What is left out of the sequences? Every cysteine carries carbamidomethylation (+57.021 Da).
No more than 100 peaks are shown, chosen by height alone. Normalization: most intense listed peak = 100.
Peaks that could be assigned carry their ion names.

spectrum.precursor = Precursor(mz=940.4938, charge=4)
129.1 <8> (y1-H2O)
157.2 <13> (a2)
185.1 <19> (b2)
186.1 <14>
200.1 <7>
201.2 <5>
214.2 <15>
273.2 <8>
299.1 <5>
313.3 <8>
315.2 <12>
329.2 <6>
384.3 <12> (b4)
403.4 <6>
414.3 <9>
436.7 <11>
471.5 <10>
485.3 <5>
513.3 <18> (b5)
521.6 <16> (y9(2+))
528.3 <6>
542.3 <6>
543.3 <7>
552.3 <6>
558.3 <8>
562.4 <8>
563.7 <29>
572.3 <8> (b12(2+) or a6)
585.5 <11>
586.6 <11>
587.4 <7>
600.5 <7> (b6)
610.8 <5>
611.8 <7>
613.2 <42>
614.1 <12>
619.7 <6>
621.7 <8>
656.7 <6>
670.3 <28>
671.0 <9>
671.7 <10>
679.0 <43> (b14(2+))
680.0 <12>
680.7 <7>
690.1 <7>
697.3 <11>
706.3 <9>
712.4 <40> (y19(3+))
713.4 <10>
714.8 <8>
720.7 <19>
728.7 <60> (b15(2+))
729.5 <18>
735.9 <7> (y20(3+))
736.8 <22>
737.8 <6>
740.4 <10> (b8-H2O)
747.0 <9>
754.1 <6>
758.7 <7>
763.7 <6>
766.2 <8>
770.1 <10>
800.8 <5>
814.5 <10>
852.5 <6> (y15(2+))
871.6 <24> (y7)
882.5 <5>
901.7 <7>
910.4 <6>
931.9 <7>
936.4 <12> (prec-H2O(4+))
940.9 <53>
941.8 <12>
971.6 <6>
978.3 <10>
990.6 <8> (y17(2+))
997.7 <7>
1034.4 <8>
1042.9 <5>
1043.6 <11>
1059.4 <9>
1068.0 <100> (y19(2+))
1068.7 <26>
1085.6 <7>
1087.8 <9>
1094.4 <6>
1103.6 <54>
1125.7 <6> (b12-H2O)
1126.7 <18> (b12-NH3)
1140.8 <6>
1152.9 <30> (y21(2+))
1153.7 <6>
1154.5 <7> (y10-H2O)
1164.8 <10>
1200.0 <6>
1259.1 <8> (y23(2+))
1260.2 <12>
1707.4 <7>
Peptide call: ALAQESASKGVTVNVVAPGYIATEMVMAVPEDIRNK
Probability correct: 98%
Competing matches: none found
PTMs: none | Precursor error: +2.1 ppm | Matched intensity: 36% | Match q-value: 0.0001

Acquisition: Taxon: Methylorubrum extorquens PA1. Conditions of this sample: strain: PA1; material: bacterial cells. The proteins were cleaved with trypsin. MS/MS on Orbitrap Fusion, fragmentation by HCD. Fragment m/z values are accurate only to about 0.5.